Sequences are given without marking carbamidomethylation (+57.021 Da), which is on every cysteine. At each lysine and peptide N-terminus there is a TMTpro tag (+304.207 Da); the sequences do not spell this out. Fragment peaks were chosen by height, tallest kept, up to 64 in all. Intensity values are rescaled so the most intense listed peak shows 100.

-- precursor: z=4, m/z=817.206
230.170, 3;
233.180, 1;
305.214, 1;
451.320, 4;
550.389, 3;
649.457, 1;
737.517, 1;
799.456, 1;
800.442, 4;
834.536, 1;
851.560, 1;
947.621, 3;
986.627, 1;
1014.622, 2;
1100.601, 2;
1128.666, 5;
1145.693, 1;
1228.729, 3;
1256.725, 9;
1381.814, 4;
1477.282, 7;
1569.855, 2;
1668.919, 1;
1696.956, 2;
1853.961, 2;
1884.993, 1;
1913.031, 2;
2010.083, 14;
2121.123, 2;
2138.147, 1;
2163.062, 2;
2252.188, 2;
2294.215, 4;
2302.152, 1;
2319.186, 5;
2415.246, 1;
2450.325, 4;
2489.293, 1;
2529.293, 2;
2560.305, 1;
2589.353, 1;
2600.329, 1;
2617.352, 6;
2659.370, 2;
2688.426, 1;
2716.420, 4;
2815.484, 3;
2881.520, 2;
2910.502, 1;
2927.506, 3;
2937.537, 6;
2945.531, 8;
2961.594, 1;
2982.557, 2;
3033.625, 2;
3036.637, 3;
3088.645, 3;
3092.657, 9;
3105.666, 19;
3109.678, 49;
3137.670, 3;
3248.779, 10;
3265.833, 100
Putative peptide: KNYNQPSEVTDRYDLGQVVK
Confidence in the match: almost certain, 99%
Modified residues: only the fixed ones
Bonds covered: 15 of 19
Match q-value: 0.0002
Observed mass: 3264.795 Da
Ion assignments: 2010.083 y15; 1256.725 b5; 2617.352 b17; 2319.186 b14; 1128.666 b4; 2716.420 b18; 451.320 y1; 1381.814 y9; 1228.729 a5; 550.389 y2; 2815.484 b19; 947.621 y6; 2529.293 y19; 2252.188 y17; 1569.855 b8; 1913.031 y14; 1696.956 y12; 2121.123 y16-NH3; 1014.622 b3; 834.536 y5; 649.457 y3; 737.517 b1; 851.560 b2; 1884.993 b11; 2589.353 a17; 2138.147 y16; 986.627 a3; 2489.293 b16; 1668.919 b9; 2302.152 b14-NH3; 2600.329 b17-NH3; 2415.246 y18; 2688.426 a18; 305.214 whole tag

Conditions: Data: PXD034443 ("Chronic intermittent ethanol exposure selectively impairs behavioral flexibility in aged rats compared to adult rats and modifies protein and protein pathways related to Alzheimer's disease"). This one is from Rattus norvegicus. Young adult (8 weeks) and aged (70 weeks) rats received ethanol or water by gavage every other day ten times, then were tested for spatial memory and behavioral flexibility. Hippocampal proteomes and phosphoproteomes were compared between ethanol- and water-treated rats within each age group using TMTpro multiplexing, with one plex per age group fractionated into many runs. Peptides were generated by digestion with trypsin. The peptides were measured on Q Exactive HF.